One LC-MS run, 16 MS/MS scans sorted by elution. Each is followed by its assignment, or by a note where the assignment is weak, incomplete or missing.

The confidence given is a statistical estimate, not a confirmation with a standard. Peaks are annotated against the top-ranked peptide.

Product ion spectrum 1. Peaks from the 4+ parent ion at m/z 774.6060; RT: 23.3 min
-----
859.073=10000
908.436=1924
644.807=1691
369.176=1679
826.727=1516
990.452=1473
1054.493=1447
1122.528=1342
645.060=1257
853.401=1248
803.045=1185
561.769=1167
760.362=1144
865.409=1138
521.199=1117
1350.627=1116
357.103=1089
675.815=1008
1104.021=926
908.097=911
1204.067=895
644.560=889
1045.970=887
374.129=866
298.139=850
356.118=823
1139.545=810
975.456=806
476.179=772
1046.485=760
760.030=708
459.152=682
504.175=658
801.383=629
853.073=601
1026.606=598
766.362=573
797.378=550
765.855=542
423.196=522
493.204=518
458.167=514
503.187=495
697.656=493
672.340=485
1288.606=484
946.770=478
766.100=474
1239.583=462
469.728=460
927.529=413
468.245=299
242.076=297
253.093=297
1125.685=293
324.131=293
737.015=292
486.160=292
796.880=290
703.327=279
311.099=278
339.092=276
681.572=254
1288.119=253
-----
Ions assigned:
m/z 672.340: y6
m/z 801.383: y7
m/z 469.728: y8++
m/z 1122.528: y10
m/z 561.769: y10++
m/z 1350.627: y12
m/z 675.815: y12++
m/z 796.880: y14++
m/z 865.409: y15++
m/z 990.452: y17++
m/z 1054.493: y18++
m/z 703.327: y18+++
m/z 1104.021: y19++
m/z 1139.545: y20++
m/z 760.030: y20+++
m/z 1204.067: y21++
m/z 803.045: y21+++
m/z 1239.583: y22++
m/z 826.727: y22+++
m/z 1288.119: y23++
m/z 859.073: y23+++
m/z 908.097: y24+++
m/z 975.456: y26+++
m/z 374.129: b4
m/z 521.199: b5
m/z 1045.970: y18-NH3++
m/z 242.076: b3-NH3
m/z 356.118: b4-H2O
m/z 357.103: b4-NH3
m/z 503.187: b5-H2O
m/z 504.175: b5-NH3
m/z 493.204: a5
m/z 298.139: int PAE
m/z 369.176: int PAEA
m/z 468.245: int PAEAV
m/z 760.362: y20+++ isotope
m/z 797.378: y14++ isotope
m/z 908.436: y24+++ isotope
Call: GNSDFPAEAVQSYHNKPMPSHEQNASPR
ID confidence: 99%
Mods: none | Chemical formula: C131H195N41O45S | Calculated mass: 3094.3951 Da | Intensity explained: 74% | Neutral mass: 3094.395 Da

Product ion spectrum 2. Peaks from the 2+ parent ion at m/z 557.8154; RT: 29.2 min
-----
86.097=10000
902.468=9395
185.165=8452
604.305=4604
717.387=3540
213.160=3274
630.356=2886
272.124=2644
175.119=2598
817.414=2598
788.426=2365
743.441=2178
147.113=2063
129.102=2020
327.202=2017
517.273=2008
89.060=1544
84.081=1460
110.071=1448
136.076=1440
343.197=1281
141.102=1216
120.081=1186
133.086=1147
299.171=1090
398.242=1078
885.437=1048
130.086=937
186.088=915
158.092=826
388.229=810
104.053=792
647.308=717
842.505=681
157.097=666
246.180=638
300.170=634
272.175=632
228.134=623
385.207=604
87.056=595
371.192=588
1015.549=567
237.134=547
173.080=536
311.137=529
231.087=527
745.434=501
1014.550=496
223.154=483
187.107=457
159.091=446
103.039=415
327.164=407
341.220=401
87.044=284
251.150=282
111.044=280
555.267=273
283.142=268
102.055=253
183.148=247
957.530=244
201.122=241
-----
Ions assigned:
m/z 175.119: y1
m/z 388.229: y3
m/z 517.273: y4
m/z 630.356: y5
m/z 743.441: y6
m/z 842.505: y7
m/z 957.530: y8
m/z 1014.550: y9
m/z 157.097: b2
m/z 272.124: b3
m/z 371.192: b4
m/z 158.092: y1-NH3
m/z 129.102: a2
m/z 343.197: a4
m/z 385.207: int GDVI
m/z 86.097: imm(L/I)
m/z 87.056: imm(N)
m/z 102.055: imm(E)
m/z 1015.549: y9 isotope
Call: VGDVILEVNR at M+1
ID confidence: 90%
Mods: none | Chemical formula: C48H84N14O16 | Calculated mass: 1112.6190 Da | Intensity explained: 33% | Neutral mass: 1113.616 Da (M+1 peak)

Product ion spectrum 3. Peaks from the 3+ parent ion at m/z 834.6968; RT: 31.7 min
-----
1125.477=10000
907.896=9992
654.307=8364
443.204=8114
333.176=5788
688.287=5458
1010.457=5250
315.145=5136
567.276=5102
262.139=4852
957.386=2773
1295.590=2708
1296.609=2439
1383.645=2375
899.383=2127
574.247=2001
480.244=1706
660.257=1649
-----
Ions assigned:
m/z 262.139: y2
m/z 333.176: y3
m/z 480.244: y4
m/z 567.276: y5
m/z 654.307: y6
m/z 1010.457: y9
m/z 1125.477: y10
m/z 1295.590: y12
m/z 907.896: y17++
m/z 315.145: b2
m/z 443.204: b3
m/z 574.247: b4
m/z 688.287: b5
m/z 957.386: b8
m/z 899.383: y17-NH3++
Call: WQQMNPN[+0.9840]GYSGIDNNQSSFADK
ID confidence: 80%
Other candidates: WQQMNPNGYSGIDNNQSSFADK at M+1 (confidence 10%)
The extra dalton could be deamidation or an isotope peak.
Neutral mass: 2501.069 Da

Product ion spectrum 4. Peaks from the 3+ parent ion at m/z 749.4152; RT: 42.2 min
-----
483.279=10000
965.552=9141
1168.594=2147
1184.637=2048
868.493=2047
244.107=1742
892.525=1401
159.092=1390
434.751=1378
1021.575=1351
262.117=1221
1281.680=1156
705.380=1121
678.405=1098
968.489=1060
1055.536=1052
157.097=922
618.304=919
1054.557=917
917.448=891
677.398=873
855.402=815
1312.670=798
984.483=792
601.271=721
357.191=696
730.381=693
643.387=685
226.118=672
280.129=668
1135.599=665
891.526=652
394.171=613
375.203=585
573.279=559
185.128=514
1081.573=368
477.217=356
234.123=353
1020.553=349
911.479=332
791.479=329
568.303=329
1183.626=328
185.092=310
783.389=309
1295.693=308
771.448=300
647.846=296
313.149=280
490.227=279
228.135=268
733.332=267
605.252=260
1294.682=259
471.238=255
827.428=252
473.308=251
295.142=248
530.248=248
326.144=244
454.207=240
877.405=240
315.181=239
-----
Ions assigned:
m/z 643.387: y6
m/z 771.448: y7
m/z 868.493: y8
m/z 434.751: y8++
m/z 965.552: y9
m/z 483.279: y9++
m/z 185.128: b2
m/z 1054.557: b9
m/z 1168.594: b10
m/z 1281.680: b11
m/z 157.097: int VG
m/z 226.118: int PQ
m/z 228.135: int NI
m/z 315.181: int WK
m/z 159.092: imm(W)
Call: IAWKPTELDNIPPQAIQVGR
ID confidence: 90%
Mods: none | Chemical formula: C102H164N28O29 | Calculated mass: 2245.2219 Da | Intensity explained: 51% | Neutral mass: 2245.224 Da | Termini: one end was not made by the enzyme

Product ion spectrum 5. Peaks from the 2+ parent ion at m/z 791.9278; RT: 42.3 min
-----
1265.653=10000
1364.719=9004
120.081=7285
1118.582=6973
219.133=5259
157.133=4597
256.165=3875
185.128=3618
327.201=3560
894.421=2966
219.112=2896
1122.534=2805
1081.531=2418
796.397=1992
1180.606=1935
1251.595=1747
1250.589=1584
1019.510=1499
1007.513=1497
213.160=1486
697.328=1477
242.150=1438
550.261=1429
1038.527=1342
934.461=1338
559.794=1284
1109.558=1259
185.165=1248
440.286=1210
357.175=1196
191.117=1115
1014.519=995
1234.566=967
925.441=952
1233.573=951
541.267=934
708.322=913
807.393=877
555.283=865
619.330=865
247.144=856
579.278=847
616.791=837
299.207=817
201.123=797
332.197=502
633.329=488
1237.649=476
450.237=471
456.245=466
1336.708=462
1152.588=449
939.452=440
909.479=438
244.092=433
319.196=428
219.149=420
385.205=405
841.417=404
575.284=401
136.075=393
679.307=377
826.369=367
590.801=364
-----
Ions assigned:
m/z 219.133: y2
m/z 1014.519: y9
m/z 185.128: b2
m/z 256.165: b3
m/z 327.201: b4
m/z 440.286: b5
m/z 1019.510: b10
m/z 1118.582: b11
m/z 559.794: b11++
m/z 1265.653: b12
m/z 633.329: b12++
m/z 1364.719: b13
m/z 201.123: y2-H2O
m/z 450.237: y8-H2O++
m/z 157.133: a2
m/z 299.207: a4
m/z 1237.649: a12
m/z 185.165: int VI-CO
m/z 213.160: int VI
m/z 219.149: int VF-CO
m/z 247.144: int VF
m/z 385.205: int AAIE
m/z 550.261: int PHSEV
m/z 697.328: int PHSEVF
m/z 120.081: imm(F)
Call: AIAAIEPHSEVFVIS
ID confidence: 99%
Mods: none | Chemical formula: C73H115N17O22 | Calculated mass: 1581.8403 Da | Intensity explained: 62% | Neutral mass: 1581.841 Da | Termini: one end was not made by the enzyme

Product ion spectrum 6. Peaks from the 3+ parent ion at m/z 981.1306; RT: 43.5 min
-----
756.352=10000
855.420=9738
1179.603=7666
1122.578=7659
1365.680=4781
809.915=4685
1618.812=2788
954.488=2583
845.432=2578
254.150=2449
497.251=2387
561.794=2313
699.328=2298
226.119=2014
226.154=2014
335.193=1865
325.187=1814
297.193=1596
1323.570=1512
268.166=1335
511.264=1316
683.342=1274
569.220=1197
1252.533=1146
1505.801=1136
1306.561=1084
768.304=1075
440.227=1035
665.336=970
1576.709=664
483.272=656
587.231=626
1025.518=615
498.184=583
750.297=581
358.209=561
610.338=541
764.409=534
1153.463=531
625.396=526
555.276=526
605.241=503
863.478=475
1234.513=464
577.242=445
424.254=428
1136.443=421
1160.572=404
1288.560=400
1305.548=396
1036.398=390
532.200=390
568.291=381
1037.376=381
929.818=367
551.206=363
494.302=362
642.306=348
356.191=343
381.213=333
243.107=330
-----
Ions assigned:
m/z 335.193: y3
m/z 555.276: y5
m/z 642.306: y6
m/z 699.328: y7
m/z 756.352: y8
m/z 855.420: y9
m/z 954.488: y10
m/z 1025.518: y11
m/z 1122.578: y12
m/z 561.794: y12++
m/z 1179.603: y13
m/z 1365.680: y14
m/z 683.342: y14++
m/z 1618.812: y17
m/z 809.915: y17++
m/z 845.432: y18++
m/z 605.241: b6
m/z 768.304: b7
m/z 1153.463: b11
m/z 1252.533: b12
m/z 1323.570: b13
m/z 1576.709: b16
m/z 1160.572: y24-NH3++
m/z 587.231: b6-H2O
m/z 750.297: b7-H2O
m/z 1037.376: b10-NH3
m/z 1136.443: b11-NH3
m/z 1234.513: b12-H2O
m/z 1305.548: b13-H2O
m/z 577.242: a6
m/z 226.119: int APG
m/z 254.150: int PGV
m/z 268.166: int VAP
m/z 325.187: int VAPG
m/z 424.254: int PAVVG
m/z 440.227: int PGVW
m/z 497.251: int PGVWG
Call: EDSTTAYNN[+0.9840]GVVAPGVWGPAVVGGSGYSTK
ID confidence: 80%
Other candidates: EDSTTAYN[+0.9840]NGVVAPGVWGPAVVGGSGYSTK (confidence 20%)
The doubt is over which residue is modified.
Neutral mass: 2940.370 Da

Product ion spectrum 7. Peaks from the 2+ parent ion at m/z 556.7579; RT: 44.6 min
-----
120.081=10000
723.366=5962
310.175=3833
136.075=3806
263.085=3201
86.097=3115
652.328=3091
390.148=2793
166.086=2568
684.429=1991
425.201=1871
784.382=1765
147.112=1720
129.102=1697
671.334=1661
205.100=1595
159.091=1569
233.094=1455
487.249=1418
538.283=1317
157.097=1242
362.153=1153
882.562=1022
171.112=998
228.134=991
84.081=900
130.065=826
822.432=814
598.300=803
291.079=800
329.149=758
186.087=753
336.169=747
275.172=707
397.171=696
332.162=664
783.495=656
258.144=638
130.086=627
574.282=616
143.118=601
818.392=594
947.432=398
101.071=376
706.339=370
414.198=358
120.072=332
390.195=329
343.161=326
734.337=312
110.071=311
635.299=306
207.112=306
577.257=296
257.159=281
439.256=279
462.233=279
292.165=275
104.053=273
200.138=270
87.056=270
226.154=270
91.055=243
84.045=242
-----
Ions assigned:
m/z 147.112: y1
m/z 310.175: y2
m/z 425.201: y3
m/z 538.283: y4
m/z 652.328: y5
m/z 723.366: y6
m/z 822.432: y7
m/z 291.079: b2
m/z 390.148: b3
m/z 129.102: y1-H2O
m/z 130.086: y1-NH3
m/z 292.165: y2-H2O
m/z 635.299: y5-NH3
m/z 706.339: y6-NH3
m/z 263.085: a2
m/z 362.153: a3
m/z 143.118: int VA-CO
m/z 171.112: int VA
m/z 186.087: int AN
m/z 200.138: int NL-CO
m/z 228.134: int NL
m/z 343.161: int NLD
m/z 414.198: int ANLD
m/z 84.081: imm(K-NH3)
m/z 86.097: imm(L/I)
m/z 87.056: imm(N)
m/z 120.081: imm(F)
m/z 136.075: imm(Y)
Call: C[+39.9949]FVANLDYK
ID confidence: 75%
Neutral mass: 1111.501 Da

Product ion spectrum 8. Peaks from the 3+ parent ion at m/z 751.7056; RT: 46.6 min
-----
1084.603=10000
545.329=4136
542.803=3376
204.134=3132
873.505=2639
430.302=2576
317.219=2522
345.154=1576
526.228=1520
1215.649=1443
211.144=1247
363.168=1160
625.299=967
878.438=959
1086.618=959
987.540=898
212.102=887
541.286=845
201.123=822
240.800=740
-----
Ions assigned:
m/z 204.134: y2
m/z 317.219: y3
m/z 430.302: y4
m/z 545.329: y5
m/z 873.505: y8
m/z 987.540: y9
m/z 1084.603: y10
m/z 542.803: y10++
m/z 1215.649: y11
m/z 363.168: b3
m/z 526.228: b4
m/z 625.299: b5
m/z 878.438: b8
m/z 345.154: b3-H2O
m/z 212.102: int PN
Call: FSQYVGPVC[+57.0215]MPNSQLN[+0.9840]LLGK
ID confidence: 98%
Mods: carbamidomethylation on C9 and deamidation on N16 | Chemical formula: C100H157N25O30S2 | Calculated mass: 2252.0970 Da | Intensity explained: 89% | Neutral mass: 2252.095 Da

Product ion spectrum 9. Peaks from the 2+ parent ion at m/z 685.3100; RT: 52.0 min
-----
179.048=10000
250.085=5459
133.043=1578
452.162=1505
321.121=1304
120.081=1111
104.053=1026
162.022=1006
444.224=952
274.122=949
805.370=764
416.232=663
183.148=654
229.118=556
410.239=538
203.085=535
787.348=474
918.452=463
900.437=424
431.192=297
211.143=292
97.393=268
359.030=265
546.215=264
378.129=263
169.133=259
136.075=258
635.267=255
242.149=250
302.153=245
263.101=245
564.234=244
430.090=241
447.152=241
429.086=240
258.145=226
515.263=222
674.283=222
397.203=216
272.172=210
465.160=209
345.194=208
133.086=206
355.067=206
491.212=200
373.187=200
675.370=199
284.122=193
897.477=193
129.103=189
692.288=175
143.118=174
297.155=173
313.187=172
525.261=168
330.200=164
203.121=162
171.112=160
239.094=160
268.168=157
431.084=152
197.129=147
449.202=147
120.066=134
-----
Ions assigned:
m/z 179.048: y1
m/z 250.085: y2
m/z 321.121: y3
m/z 452.162: y4
m/z 229.118: b2
m/z 491.212: b4
m/z 805.370: b8
m/z 918.452: b9
m/z 900.437: b9-H2O
m/z 143.118: int VA-CO
m/z 171.112: int VA
m/z 203.085: int MA
m/z 242.149: int AGI
m/z 258.145: int SVA
m/z 263.101: int DF
m/z 274.122: int MAA
m/z 302.153: int GIM
m/z 373.187: int AGIM
m/z 378.129: int DFD
m/z 449.202: int FDSV
m/z 465.160: int DFDS
m/z 104.053: imm(M)
m/z 120.081: imm(F)
m/z 133.043: imm(C(cam))
Call: IDFDSVAGIMAAC[+57.0215]
ID confidence: 99%
Mods: carbamidomethylation on C13 | Chemical formula: C58H92N14O20S2 | Calculated mass: 1368.6054 Da | Intensity explained: 71% | Neutral mass: 1368.605 Da | Termini: one end was not made by the enzyme

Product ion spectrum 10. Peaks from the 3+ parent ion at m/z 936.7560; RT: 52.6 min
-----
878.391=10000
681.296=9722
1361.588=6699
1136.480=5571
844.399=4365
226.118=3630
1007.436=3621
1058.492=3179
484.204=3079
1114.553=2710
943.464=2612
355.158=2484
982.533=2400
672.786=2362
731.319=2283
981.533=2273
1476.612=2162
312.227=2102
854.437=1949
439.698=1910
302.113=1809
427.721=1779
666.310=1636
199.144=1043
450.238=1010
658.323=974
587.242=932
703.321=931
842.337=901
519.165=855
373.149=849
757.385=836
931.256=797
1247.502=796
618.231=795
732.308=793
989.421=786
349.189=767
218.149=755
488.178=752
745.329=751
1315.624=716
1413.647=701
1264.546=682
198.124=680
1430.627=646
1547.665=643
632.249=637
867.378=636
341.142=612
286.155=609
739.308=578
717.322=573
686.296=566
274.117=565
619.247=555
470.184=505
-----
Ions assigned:
m/z 218.149: y2
m/z 349.189: y3
m/z 450.238: y4
m/z 666.310: y6
m/z 878.391: y8
m/z 439.698: y8++
m/z 1007.436: y9
m/z 1136.480: y10
m/z 1264.546: y11
m/z 1361.588: y12
m/z 681.296: y12++
m/z 1476.612: y13
m/z 1547.665: y14
m/z 286.155: b2
m/z 618.231: b5
m/z 731.319: b6
m/z 844.399: b7
m/z 943.464: b8
m/z 1058.492: b9
m/z 989.421: y9-H2O
m/z 1247.502: y11-NH3
m/z 672.786: y12-NH3++
m/z 703.321: a6
m/z 198.124: int PQ-CO
m/z 226.118: int PQ
m/z 274.117: int W[+15.9949]A
m/z 341.142: int DPQ
m/z 355.158: int PQE
m/z 470.184: int DPQE
m/z 484.204: int PQEE
m/z 519.165: int WGC[+57.0215]D
Call: VWGC[+57.0215]DIIVDW[+15.9949]ADPQEEPDSETMAK at M+1
ID confidence: 75%
Neutral mass: 2807.246 Da (M+1 peak)

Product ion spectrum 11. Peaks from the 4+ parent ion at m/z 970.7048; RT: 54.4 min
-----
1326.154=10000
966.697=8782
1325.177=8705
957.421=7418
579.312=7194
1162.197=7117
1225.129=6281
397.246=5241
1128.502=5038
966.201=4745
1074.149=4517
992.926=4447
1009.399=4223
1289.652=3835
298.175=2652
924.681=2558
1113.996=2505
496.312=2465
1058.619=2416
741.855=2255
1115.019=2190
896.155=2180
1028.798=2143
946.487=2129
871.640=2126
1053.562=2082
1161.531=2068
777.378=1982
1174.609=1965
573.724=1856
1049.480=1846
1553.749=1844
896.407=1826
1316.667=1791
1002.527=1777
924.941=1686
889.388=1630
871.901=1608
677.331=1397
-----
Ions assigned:
m/z 1009.399: y9
m/z 573.724: y10++
m/z 957.421: y17++
m/z 992.926: y18++
m/z 1049.480: y19++
m/z 1113.996: y20++
m/z 1074.149: y29+++
m/z 1128.502: y30+++
m/z 1161.531: y31+++
m/z 298.175: b3
m/z 397.246: b4
m/z 496.312: b5
m/z 677.331: b12++
m/z 741.855: b13++
m/z 1553.749: b14
m/z 777.378: b14++
m/z 966.201: prec-NH3++++
Call: SPLVVYHDVDIDEAVEIAHNAIFANHGQNC[+57.0215]C[+57.0215]AGSR at M+1
ID confidence: 90%
Mods: carbamidomethylation on C30 and carbamidomethylation on C31 | Chemical formula: C165H252N50O55S2 | Calculated mass: 3877.7901 Da | Intensity explained: 41% | Neutral mass: 3878.790 Da (M+1 peak)

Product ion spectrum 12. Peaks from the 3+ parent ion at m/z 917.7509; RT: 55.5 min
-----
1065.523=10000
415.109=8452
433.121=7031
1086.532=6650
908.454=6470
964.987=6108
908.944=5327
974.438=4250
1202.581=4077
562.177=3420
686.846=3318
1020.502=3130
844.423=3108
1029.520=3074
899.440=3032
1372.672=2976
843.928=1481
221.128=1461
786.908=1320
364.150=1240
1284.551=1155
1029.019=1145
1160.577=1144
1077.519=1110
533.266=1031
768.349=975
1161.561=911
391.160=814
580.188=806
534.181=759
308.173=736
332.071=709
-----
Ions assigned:
m/z 768.349: y6
m/z 1065.523: y9
m/z 533.266: y9++
m/z 1202.581: y10
m/z 1372.672: y12
m/z 686.846: y12++
m/z 786.908: y14++
m/z 843.928: y15++
m/z 908.454: y16++
m/z 964.987: y17++
m/z 1029.019: y18++
m/z 1086.532: y19++
m/z 332.071: b3
m/z 433.121: b4
m/z 580.188: b5
m/z 899.440: y16-H2O++
m/z 1020.502: y18-NH3++
m/z 1077.519: y19-H2O++
m/z 415.109: b4-H2O
m/z 562.177: b5-H2O
m/z 308.173: int GIH
m/z 364.150: int TFD
m/z 391.160: int FDQ
Call: C[+39.9949]GMTFDQLENTVGIHPTVSEEFTR
ID confidence: 70%
Neutral mass: 2750.231 Da

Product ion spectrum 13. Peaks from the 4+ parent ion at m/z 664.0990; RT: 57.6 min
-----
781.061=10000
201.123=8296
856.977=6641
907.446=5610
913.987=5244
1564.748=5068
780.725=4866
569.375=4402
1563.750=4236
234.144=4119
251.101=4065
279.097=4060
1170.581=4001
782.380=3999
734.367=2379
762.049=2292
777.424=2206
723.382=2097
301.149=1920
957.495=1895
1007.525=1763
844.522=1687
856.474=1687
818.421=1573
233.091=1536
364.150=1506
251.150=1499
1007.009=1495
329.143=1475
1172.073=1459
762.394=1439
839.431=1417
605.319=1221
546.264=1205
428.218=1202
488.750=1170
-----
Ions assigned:
m/z 234.144: y2
m/z 605.319: y5
m/z 734.367: y6
m/z 488.750: y8++
m/z 546.264: y9++
m/z 1563.750: y13
m/z 782.380: y13++
m/z 907.446: y15++
m/z 723.382: y19+++
m/z 1170.581: y21++
m/z 780.725: y21+++
m/z 818.421: y22+++
m/z 201.123: b2
m/z 251.150: int HL
m/z 329.143: int GN[+0.9840]GV
m/z 781.061: y21+++ isotope
m/z 1564.748: y13 isotope
Call: SIIGN[+0.9840]GVVVHLPDLFDELEKNESK
ID confidence: 65%
Neutral mass: 2652.367 Da

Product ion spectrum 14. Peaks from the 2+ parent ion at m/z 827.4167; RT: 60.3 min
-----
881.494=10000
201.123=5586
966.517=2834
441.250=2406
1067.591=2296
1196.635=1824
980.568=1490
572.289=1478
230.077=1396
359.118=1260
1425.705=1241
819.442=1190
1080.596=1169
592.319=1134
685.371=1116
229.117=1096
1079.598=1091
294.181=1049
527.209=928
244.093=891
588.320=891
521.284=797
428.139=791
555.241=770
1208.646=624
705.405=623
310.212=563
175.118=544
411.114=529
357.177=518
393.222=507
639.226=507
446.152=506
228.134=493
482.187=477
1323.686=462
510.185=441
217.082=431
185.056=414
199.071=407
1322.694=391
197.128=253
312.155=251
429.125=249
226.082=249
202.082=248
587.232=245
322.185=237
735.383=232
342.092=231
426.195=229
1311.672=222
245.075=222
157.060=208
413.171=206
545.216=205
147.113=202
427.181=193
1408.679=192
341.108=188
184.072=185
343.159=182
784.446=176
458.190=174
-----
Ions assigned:
m/z 147.113: y1
m/z 294.181: y2
m/z 441.250: y3
m/z 572.289: y4
m/z 685.371: y5
m/z 784.446: y6
m/z 881.494: y7
m/z 980.568: y8
m/z 1067.591: y9
m/z 1196.635: y10
m/z 1311.672: y11
m/z 1425.705: y12
m/z 229.117: b2
m/z 343.159: b3
m/z 458.190: b4
m/z 587.232: b5
m/z 1408.679: y12-NH3
m/z 201.123: a2
m/z 197.128: int VP
m/z 199.071: int ES-H2O
m/z 202.082: int NN[+0.9840]-CO
m/z 217.082: int ES
m/z 228.134: int IN
m/z 230.077: int NN[+0.9840]
m/z 245.075: int N[+0.9840]E
m/z 310.212: int PVL
m/z 341.108: int NN[+0.9840]E-H2O
m/z 359.118: int NN[+0.9840]E
m/z 446.152: int NN[+0.9840]ES
m/z 588.320: int PVLMF
Call: DINN[+0.9840]ESVPVLMFFK
ID confidence: 98%
Mods: deamidation on N4 | Chemical formula: C76H116N16O23S | Calculated mass: 1652.8120 Da | Intensity explained: 65% | Neutral mass: 1652.819 Da

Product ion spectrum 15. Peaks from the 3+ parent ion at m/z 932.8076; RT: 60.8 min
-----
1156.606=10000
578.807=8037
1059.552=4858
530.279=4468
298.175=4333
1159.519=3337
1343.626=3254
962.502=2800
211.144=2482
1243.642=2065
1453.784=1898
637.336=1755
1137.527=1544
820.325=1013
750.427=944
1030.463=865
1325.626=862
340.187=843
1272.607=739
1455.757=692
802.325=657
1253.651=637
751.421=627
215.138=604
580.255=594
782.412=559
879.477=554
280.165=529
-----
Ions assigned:
m/z 637.336: y5
m/z 750.427: y6
m/z 962.502: y8
m/z 1059.552: y9
m/z 530.279: y9++
m/z 1156.606: y10
m/z 578.807: y10++
m/z 1243.642: y11
m/z 1453.784: y13
m/z 820.325: b7
m/z 1030.463: b9
m/z 1159.519: b10
m/z 1272.607: b11
m/z 1343.626: b12
m/z 802.325: b7-H2O
m/z 1325.626: b12-H2O
m/z 215.138: a2
m/z 211.144: int PL
m/z 280.165: int PLS-H2O
m/z 298.175: int PLS
m/z 340.187: int EPL
Call: LEN[+0.9840]GEFEPLEIAPLSPPPDLPYVMK
ID confidence: 80%
Neutral mass: 2795.401 Da

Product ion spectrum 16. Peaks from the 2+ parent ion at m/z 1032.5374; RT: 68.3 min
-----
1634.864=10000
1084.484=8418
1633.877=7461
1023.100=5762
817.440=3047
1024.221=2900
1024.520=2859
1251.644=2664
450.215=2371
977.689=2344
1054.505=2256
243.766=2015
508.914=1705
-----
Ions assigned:
m/z 450.215: y4
m/z 1024.520: y9
m/z 1251.644: y11
m/z 1633.877: y15
m/z 817.440: y15++
Call: AASEAPSVVNLFSNLLSGMR at M+1
ID confidence: 60%
Neutral mass: 2063.060 Da (M+1 peak)

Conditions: The sample was obtained from Nezara viridula. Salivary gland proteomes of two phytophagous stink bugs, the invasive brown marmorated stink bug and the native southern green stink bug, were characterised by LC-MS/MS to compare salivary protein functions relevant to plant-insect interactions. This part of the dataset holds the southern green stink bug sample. Salivary glands from four mature females dissected, crushed and sonicated in extraction buffer; reduced, alkylated, cleaned up with a 2D Clean-Up Kit, digested in solution with trypsin; LC-MS/MS on Q Exactive Plus, positive ion mode. Recorded for this sample: material: salivary glands; sex and stage: mature female; extract: soluble protein extract, trypsin digest. The protease used was trypsin. Measured on Q Exactive Plus.